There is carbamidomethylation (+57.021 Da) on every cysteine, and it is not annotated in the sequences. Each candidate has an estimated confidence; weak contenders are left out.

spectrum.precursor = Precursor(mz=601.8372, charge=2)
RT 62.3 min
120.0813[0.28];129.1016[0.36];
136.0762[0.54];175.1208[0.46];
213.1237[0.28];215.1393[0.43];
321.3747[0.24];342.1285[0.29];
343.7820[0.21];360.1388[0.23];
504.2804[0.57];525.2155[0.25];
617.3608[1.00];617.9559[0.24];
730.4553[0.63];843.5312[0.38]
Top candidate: ETELLLSEIR, firm, 99%
Modifications: none; Formula: C52H91N13O19; Cleavages seen: 5 of 9; Order not shown by the fragments: E1-E3, S7-I9
Explained peaks: y5 617.3608, y6 730.4553, y4 504.2804, y1 175.1208, y7 843.5312, b3-18 342.1285, b3 360.1388

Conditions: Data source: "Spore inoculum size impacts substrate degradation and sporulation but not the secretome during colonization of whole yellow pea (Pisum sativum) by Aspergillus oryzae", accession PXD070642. Species listed for the study: Lathyrus oleraceus and Aspergillus oryzae RIB40. Sample details: material: aqueous extract of colonized pea; time: 7 days; medium: whole yellow pea (solid-state fermentation). The proteins had been digested by trypsin. Analysis was carried out on Orbitrap Exploris 480.